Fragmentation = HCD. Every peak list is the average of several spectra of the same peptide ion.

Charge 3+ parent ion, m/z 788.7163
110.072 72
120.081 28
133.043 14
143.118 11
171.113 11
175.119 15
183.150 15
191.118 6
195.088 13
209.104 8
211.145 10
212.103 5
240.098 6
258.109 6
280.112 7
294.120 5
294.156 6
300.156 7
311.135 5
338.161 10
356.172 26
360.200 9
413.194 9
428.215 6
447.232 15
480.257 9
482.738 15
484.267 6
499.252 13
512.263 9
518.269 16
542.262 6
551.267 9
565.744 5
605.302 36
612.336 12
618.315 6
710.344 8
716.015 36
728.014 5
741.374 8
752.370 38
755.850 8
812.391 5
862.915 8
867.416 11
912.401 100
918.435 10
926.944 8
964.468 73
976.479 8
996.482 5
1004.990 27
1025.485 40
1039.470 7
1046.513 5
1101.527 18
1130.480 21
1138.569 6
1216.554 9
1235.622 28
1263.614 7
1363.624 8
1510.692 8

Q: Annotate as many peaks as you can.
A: 175.12 is y1, 480.26 is y4, 867.42 is y7, 964.47 is y8, 482.74 is y8++, 1101.53 is y9, 551.27 is y9++, 1216.55 is y10, 1363.62 is y11, 1510.69 is y12, 755.85 is y12++, 812.39 is y13++, 862.92 is y14++, 926.94 is y15++, 976.48 is y16++, 1004.99 is y17++, 716.02 is y18+++, 356.17 is b3, 413.19 is b4, 512.26 is b5, 741.37 is b7, 1263.61 is b11, 542.26 is y9-H2O++, 918.44 is y15-NH3++, 996.48 is y17-NH3++, 338.16 is b3-H2O, 191.12 is a2, 484.27 is a5, 1235.62 is a11, 195.09 is internal HG, 209.10 is internal AH, 212.10 is internal PN, 294.16 is internal HGV, 110.07 is Imm-H, 120.08 is Imm-F, 133.04 is Imm-C(cam)

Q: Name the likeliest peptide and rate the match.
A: FAHGVQTLFFDHPNC[Carbamidomethyl]IAFSR
Confidence: near certain